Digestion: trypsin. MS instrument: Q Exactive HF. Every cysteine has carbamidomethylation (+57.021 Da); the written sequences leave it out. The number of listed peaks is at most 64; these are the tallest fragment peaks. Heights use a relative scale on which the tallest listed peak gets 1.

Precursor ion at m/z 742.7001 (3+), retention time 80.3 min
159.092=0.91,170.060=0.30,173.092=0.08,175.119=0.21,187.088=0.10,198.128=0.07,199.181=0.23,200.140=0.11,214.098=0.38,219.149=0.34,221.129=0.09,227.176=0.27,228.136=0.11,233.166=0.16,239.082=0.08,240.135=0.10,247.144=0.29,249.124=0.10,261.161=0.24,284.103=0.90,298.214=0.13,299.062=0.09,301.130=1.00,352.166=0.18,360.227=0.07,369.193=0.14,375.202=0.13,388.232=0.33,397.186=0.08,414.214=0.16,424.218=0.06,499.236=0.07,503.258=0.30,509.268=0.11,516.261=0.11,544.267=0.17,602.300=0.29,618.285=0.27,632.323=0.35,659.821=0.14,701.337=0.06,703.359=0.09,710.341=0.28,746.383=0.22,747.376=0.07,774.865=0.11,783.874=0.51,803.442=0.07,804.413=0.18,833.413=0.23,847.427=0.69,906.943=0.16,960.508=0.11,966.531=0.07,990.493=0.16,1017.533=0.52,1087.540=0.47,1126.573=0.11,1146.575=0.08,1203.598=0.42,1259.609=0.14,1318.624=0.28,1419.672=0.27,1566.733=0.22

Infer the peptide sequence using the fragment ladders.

Precursor m/z = 742.7001, charge = 3+, neutral mass = 2225.078 Da.

Take water plus a proton (19.018) as the start and read the y series from the C-terminus:
y1 175.119: +156.101 = R
y3 388.232: +213.113 = possibly G + R, or N + V (order not shown)
y4 503.258: +115.026 = D
y5 618.285: +115.027 = D
y6 746.383: +128.098 = K
y7 847.427: +101.044 = T
y8 960.508: +113.081 = L/I
y9 1017.533: +57.025 = G
y10 1146.575: +129.042 = E
y11 1203.598: +57.023 = G
y12 1318.624: +115.026 = D
y13 1419.672: +101.048 = T
y14 1566.733: +147.061 = F
Last y ion to MH+: 659.35 = an open gap

From the N-terminus, the b series, with one proton (1.007) as its origin:
b2 301.130: +300.123 = possibly H + Y, or N + W (order not shown)
b3 414.214: +113.084 = L/I

Across the two ladders, b 414.214 to the complement of y 1566.733: 246.15 = possibly F + V (order not shown)

What the steps support is [gap 300.123]L[gap 246.15]FTDGEGLTKDD[gap 213.113]R; they leave the rest open. I and L are not distinguished.

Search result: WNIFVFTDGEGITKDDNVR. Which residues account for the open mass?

WN accounts for the 300.123 gap (calc. 300.122).
FV accounts for the 246.15 gap (calc. 246.137).
NV accounts for the 213.113 gap (calc. 213.111).
The whole peptide comes to 2225.075 Da, against 2225.078 measured.

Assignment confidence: 0.99
Labelled peaks: 159.092 is Imm-W, 175.119 is y1, 200.140 is internal-NI-CO, 219.149 is internal-FV-CO, 221.129 is internal-FT-CO, 228.136 is internal-NI, 233.166 is internal-IF-CO, 247.144 is internal-FV, 249.124 is internal-FT, 261.161 is internal-IF, 284.103 is b2-NH3, 301.130 is b2, 360.227 is internal-IFV, 375.202 is internal-NIF, 388.232 is y3, 397.186 is b3-NH3, 414.214 is b3, 424.218 is y7 2+, 503.258 is y4, 509.268 is y9 2+, 602.300 is y11 2+, 618.285 is y5, 659.821 is y12 2+, 701.337 is y13-H2O 2+, 710.341 is y13 2+, 746.383 is y6, 774.865 is y14-H2O 2+, 783.874 is y14 2+, 833.413 is y15 2+, 847.427 is y7, 906.943 is y16 2+, 960.508 is y8, 1017.533 is y9, 1146.575 is y10, 1203.598 is y11, 1318.624 is y12, 1419.672 is y13, 1566.733 is y14